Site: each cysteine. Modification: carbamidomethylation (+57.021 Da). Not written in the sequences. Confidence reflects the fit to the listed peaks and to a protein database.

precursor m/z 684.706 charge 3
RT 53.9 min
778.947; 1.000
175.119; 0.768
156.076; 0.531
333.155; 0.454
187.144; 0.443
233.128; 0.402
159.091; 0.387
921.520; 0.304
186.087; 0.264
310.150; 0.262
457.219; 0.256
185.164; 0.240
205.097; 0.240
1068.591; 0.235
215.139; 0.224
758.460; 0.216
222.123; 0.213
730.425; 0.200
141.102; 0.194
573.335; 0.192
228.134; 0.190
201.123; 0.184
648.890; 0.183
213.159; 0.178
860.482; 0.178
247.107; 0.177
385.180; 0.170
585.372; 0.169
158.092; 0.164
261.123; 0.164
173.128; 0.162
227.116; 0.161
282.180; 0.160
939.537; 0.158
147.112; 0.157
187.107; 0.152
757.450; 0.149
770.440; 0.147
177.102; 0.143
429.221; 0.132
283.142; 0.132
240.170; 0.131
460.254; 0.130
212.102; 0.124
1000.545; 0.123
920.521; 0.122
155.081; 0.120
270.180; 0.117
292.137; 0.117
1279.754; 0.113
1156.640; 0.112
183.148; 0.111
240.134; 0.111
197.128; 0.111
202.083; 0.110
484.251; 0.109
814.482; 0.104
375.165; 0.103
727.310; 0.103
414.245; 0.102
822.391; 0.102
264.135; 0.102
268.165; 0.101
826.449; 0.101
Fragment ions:
  175.119 y1
  573.335 y5
  648.890 y12^2
  730.425 y13^2
  778.947 y14^2
  860.482 y15^2
  205.097 b2
  333.155 b3
  158.092 y1-17
  826.449 y7-17
  939.537 y8-17
  1279.754 y12-17
  770.440 y14-17^2
  177.102 a2
  228.134 internal GGL
  375.165 internal PYGG
Best match: FGQYPYGGLILNRPTLSR
Reliability: 0.80
Not ruled out: FGQYPYGGLILNRPTISR (confidence 0.10)
These differ only by I and L, which have the same mass.
Neutral mass: 2051.096 Da

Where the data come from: Protease for the digest: trypsin. Acquired with HCD fragmentation.